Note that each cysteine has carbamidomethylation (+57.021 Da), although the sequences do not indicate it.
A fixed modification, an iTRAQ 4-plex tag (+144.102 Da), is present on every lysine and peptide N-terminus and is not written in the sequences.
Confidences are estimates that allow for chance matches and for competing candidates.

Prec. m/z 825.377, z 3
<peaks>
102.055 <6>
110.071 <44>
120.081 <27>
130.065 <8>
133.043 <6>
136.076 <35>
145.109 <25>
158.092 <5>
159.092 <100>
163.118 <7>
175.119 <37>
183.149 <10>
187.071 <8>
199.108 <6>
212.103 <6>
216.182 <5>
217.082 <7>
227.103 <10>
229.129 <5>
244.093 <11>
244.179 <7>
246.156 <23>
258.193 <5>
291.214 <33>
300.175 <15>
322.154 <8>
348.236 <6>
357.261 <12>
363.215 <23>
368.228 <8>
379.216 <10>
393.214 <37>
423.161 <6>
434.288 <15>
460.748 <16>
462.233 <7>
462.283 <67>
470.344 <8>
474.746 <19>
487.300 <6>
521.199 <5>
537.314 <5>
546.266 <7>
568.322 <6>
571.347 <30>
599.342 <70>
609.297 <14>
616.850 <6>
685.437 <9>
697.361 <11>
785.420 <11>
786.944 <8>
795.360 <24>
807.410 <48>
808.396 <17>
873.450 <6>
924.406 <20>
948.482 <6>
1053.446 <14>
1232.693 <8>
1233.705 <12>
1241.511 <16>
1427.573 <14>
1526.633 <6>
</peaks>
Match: AFVHWYVGEGMEEGEFSEAR
Conf.: firm, 99%
Could also be: none close
Mods: only the fixed ones | Elemental formula: C109[13C]3H156N27[15N]O34S | Matched intensity: 69% | Backbone bonds with an ion: 14 of 19 | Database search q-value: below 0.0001
Matched peaks: [(102.06, "Imm-E"), (110.07, "Imm-H"), (120.08, "Imm-F"), (136.08, "Imm-Y"), (145.11, "cleaved tag"), (158.09, "y(1)-NH3"), (159.09, "Imm-W"), (175.12, "y(1)"), (187.07, "int GE"), (217.08, "int SE"), (229.13, "y(2)-NH3"), (244.09, "int GEG"), (246.16, "y(2)"), (300.18, "b(4)²⁺"), (363.22, "b(2)"), (393.21, "b(5)²⁺"), (434.29, "a(3)"), (462.23, "y(4)"), (462.28, "b(3)"), (474.75, "b(6)²⁺"), (571.35, "a(4)"), (599.34, "b(4)"), (609.30, "y(5)"), (785.42, "b(5)"), (795.36, "y(7)"), (924.41, "y(8)"), (948.48, "b(6)"), (1053.45, "y(9)"), (1241.51, "y(11)"), (1427.57, "y(13)"), (1526.63, "y(14)")]

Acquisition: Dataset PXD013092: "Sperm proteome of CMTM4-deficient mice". This one is from Mus musculus. Sample conditions: material: sperm; itraq mix: Cmtm4 knockout and wild type. The digesting enzyme was trypsin. Spectra from Q Exactive.